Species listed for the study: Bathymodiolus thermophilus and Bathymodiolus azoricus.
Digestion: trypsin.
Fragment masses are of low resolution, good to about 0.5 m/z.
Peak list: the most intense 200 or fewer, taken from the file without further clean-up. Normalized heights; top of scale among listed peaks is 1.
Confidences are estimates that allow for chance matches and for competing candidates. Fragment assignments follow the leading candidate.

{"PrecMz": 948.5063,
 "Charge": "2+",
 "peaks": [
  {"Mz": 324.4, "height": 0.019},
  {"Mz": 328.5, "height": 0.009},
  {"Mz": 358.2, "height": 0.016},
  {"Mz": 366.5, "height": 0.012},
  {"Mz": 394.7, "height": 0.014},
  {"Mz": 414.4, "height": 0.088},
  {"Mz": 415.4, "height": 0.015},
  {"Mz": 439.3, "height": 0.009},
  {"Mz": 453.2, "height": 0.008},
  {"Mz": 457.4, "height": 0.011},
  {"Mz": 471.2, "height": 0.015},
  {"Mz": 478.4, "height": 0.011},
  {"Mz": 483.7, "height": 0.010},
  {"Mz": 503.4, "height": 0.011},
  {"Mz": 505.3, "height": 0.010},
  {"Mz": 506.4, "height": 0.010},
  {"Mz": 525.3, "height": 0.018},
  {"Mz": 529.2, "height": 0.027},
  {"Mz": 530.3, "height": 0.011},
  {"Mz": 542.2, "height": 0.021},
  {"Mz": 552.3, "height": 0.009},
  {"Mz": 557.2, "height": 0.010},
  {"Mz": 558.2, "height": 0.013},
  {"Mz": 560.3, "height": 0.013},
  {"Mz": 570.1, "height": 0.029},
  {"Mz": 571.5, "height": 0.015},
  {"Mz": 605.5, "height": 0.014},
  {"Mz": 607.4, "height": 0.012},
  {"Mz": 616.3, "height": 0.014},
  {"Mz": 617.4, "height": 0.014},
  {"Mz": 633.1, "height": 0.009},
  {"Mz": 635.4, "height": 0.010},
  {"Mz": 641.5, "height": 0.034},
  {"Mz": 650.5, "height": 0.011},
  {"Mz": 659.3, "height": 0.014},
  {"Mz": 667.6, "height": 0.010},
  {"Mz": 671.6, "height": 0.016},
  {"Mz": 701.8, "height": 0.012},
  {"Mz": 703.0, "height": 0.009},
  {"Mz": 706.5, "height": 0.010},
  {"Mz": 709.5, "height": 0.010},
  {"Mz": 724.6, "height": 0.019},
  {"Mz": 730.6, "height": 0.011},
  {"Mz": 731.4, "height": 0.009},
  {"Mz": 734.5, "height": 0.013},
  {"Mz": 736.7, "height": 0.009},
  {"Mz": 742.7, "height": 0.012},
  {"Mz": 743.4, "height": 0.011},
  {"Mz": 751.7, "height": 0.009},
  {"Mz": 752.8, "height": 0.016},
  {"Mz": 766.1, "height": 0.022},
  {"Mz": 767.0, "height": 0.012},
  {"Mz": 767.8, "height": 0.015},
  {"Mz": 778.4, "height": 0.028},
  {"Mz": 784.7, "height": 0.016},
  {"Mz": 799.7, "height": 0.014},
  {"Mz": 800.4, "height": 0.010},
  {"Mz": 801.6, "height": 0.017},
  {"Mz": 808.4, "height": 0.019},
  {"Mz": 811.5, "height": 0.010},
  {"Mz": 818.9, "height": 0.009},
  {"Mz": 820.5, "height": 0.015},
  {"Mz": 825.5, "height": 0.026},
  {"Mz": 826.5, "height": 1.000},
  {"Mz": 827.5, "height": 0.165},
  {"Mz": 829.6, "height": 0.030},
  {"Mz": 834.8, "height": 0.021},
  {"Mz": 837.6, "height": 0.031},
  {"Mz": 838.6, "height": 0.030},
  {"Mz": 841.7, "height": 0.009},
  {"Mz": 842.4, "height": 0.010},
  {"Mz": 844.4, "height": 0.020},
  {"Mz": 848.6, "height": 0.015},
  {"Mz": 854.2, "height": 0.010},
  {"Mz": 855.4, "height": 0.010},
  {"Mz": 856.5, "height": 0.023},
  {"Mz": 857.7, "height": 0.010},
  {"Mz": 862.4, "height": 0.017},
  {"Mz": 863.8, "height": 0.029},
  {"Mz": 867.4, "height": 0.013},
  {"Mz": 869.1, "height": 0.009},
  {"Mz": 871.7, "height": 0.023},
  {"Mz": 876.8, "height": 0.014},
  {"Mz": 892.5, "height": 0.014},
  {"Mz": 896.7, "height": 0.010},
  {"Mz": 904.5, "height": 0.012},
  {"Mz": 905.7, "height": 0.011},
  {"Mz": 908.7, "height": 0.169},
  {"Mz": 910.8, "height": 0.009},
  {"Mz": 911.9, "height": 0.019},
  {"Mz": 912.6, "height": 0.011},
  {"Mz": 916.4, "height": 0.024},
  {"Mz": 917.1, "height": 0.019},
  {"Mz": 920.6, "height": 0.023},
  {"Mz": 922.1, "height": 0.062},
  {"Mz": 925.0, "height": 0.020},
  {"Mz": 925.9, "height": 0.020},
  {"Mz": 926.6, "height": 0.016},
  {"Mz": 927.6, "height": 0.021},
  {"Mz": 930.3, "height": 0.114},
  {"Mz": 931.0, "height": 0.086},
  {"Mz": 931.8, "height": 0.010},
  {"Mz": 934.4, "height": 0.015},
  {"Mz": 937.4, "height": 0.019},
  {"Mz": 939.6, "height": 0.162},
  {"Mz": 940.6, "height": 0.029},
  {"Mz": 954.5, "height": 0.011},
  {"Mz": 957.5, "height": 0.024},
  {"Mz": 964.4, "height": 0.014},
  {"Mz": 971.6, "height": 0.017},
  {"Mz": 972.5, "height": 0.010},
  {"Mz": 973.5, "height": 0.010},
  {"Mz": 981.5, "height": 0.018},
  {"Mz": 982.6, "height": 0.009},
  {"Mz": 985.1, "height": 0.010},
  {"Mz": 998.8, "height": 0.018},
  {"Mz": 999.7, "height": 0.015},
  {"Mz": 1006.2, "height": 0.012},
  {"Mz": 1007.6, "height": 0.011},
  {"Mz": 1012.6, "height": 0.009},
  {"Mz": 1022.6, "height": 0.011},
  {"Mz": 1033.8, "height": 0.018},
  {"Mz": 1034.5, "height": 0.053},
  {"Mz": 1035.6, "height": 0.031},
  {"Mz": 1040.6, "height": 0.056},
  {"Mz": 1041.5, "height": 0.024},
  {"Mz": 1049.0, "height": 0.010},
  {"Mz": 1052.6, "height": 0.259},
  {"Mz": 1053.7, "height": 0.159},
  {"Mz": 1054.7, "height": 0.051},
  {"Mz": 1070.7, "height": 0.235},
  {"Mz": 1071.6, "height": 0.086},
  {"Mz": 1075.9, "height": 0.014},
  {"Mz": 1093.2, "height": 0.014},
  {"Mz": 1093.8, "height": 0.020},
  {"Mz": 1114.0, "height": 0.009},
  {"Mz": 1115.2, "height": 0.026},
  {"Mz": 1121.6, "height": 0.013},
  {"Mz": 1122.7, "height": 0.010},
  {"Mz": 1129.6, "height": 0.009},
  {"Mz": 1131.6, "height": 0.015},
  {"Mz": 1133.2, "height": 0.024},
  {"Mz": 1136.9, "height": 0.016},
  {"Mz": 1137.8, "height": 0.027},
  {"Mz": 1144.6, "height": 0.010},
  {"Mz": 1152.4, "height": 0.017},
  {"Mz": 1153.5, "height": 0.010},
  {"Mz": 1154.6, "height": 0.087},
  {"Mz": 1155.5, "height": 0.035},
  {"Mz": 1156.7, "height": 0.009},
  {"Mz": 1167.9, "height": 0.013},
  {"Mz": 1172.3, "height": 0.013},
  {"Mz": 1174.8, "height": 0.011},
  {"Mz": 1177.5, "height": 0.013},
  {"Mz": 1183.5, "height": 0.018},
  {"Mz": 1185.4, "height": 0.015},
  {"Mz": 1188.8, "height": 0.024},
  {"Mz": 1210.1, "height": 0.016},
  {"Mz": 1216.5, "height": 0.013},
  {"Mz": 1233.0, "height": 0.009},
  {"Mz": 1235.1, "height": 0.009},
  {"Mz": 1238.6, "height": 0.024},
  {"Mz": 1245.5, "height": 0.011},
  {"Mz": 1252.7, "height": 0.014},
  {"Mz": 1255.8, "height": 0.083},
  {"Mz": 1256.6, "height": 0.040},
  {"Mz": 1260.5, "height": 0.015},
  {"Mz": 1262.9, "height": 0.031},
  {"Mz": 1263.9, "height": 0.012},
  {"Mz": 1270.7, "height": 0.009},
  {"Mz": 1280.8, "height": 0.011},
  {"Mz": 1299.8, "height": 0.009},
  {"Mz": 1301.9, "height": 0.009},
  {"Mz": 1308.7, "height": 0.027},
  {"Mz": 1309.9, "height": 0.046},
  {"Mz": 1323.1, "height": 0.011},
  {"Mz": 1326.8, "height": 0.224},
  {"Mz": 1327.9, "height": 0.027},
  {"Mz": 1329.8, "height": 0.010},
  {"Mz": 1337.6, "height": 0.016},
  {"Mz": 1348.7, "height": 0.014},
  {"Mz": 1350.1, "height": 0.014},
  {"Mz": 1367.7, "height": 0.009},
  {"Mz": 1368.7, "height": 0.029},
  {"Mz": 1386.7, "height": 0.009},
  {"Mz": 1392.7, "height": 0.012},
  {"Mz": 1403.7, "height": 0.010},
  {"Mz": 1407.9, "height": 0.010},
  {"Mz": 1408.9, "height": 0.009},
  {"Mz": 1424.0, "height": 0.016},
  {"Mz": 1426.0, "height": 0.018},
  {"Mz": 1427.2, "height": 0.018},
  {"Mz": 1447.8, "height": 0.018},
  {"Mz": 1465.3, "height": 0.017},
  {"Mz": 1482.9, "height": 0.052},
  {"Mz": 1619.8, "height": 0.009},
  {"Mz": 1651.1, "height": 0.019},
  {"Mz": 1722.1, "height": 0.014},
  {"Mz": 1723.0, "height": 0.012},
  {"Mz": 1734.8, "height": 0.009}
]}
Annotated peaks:
414.4 → y4
529.2 → y5 +D
826.5 → y8 +PLS
1040.6 → y10 +TI
1154.6 → y11 +N
1255.8 → y12 +T
1326.8 → y13 +A
641.5 → b6
856.5 → b8 +TN
957.5 → b9 +T
1070.7 → b10 +I
1482.9 → b14
1137.8 → y11-NH3
1238.6 → y12-NH3
1309.9 → y13-NH3
1052.6 → b10-H2O
1262.9 → b12-H2O
415.4 → y4+i
530.3 → y5+i
827.5 → y8+i
1041.5 → y10+i
1071.6 → b10+i
1155.5 → y11+i
1256.6 → y12+i
1263.9 → b12-H2O+i
1327.9 → y13+i
Candidate sequences:
1. LDELVATNTIPLSDPAAR 99%
Mods: none
Monoisotopic mass: 1895.0000 Da
Precursor error: -1.0 ppm
Intensity explained: 46%
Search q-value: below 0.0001
Measured neutral mass: 1894.998 Da
Order not shown by the fragments: L1-V5, P11-S13, P15-R18